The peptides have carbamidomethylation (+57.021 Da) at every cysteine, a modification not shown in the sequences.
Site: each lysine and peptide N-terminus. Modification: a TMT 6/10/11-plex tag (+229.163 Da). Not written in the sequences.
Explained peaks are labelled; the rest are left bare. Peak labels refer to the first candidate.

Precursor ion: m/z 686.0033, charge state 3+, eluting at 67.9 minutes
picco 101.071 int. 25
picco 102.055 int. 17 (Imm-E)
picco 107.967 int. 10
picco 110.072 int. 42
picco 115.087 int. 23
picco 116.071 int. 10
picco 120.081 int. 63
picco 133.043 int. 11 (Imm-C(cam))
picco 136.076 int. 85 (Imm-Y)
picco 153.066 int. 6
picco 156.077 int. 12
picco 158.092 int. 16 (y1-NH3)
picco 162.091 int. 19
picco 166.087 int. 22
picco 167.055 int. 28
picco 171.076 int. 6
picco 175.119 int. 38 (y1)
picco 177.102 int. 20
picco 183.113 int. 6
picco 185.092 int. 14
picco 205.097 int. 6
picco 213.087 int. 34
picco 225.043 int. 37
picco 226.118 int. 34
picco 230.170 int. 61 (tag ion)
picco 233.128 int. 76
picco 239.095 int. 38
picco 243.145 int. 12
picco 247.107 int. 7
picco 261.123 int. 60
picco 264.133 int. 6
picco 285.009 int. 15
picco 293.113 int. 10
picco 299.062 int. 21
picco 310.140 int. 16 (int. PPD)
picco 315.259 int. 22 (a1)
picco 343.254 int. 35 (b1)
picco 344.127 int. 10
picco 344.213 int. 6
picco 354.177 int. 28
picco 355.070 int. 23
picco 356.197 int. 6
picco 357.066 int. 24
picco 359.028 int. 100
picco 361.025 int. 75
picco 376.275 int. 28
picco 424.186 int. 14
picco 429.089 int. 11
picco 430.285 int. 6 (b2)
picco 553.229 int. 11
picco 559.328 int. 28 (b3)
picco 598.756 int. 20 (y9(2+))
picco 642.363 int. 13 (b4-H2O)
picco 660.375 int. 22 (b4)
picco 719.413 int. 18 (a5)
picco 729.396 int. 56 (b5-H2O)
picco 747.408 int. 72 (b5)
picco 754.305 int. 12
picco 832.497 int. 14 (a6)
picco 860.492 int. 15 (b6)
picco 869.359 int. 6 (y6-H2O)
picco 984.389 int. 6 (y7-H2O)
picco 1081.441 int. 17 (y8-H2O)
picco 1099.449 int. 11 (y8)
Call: ISETSLPPDM(ox)YECLR, probability 0.99
Intensity explained: 37% | Cleavages seen: 8 of 14 | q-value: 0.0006 | Taxon: Homo sapiens

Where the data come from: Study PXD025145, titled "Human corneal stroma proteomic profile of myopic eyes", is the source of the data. Source species: Homo sapiens. Cross-sectional case-control study comparing the corneal stroma proteome of eyes with low versus high myopia, using lenticules removed during small incision lenticule extraction surgery. Nine eyes per group were pooled into three mixtures per group, labelled with TMT and analysed together in one multiplex split into fractions; key proteins were validated by PRM. Conditions of this sample: run type: fraction series; material: corneal stroma tissue (surgical lenticule); clinical group: myopia; tmt channels: low myopia (3 pools) and high myopia (3 pools); fraction: fraction 2. Cleavage enzyme: trypsin. MS instrument: Q Exactive | fragmentation: HCD.